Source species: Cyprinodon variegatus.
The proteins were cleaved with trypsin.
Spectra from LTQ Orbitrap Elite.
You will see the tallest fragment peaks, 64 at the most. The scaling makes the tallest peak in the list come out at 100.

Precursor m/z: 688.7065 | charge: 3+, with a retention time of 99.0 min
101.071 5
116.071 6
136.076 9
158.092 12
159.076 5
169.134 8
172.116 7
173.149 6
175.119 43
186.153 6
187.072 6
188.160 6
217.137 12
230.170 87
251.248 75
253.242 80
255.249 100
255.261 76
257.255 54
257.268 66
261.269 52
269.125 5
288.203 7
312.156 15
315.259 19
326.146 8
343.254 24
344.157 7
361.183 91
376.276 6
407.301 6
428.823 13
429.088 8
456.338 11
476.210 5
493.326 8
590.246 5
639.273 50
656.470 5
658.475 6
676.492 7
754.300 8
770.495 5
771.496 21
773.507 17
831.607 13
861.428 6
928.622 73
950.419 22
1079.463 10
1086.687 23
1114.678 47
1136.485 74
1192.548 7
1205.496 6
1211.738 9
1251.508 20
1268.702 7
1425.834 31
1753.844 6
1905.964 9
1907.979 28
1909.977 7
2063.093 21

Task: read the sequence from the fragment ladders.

Precursor m/z 688.7065, charge 3+, neutral mass 2063.098 Da.

The y-ion series, read from the C-terminus, with a start of 19.018 (water plus a proton):
y1 175.119: +156.101 = R
y ion 361.183: +186.064 = a gap that may be W, or A + D, or E + G (this step gives no order)
y ion 476.210: +115.027 = D
y ion 639.273: +163.063 = Y
y ion 754.300: +115.027 = D
y ion 950.419: +196.119 = a gap that may be P + V (this step gives no order)
y ion 1079.463: +129.044 = E
y ion 1136.485: +57.022 = G
y ion 1251.508: +115.023 = perhaps D
How far from the last y ion to MH+? 812.60 = an unassigned stretch

b ladder, starting at 1.007 for a proton, read from the N-terminus:
b1 343.254: +342.247 = L/I with the terminal +229.16
b2 456.338: +113.084 = L/I
b4 928.622: +472.284 = a gap that may be D + K(+229.16) (this step gives no order)
b6 1114.678: +186.056 = a gap that may be A + D, or E + G (this step gives no order)
b7 1211.738: +97.060 = P
b9 1425.834: +214.096 = a gap that may be D + V (this step gives no order)

b 456.338 plus y 1251.508 differs from the neutral mass plus two protons by 357.27 = K(+229.16)
b 1211.738 plus y 754.300 differs from the neutral mass plus two protons by 99.07 = V

Partial sequence: (tmt)-LLK(tmt)[115.023]GEPVDYD[186.064]R. Each L may be isoleucine.

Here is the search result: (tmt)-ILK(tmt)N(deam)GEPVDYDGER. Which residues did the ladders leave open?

N(deam) accounts for the 115.023 gap (calc. 115.027).
GE accounts for the 186.064 gap (calc. 186.064).
Whole peptide: calculated 2063.094 Da, measured 2063.098.

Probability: 99%
Peak assignments: immonium Y (136.076), y1-NH3 (158.092), y1 (175.119), cleaved tag (230.170), PVD internal (312.156), a1 (315.259), b1 (343.254), y3-NH3 (344.157), y3 (361.183), b3²⁺ (407.301), b2 (456.338), y4 (476.210), b5²⁺ (493.326), PVDYD internal (590.246), y5 (639.273), y6 (754.300), y13²⁺ (861.428), b4 (928.622), y8 (950.419), y9 (1079.463), a6 (1086.687), b6 (1114.678), y10 (1136.485), b7 (1211.738), y11 (1251.508), b9 (1425.834)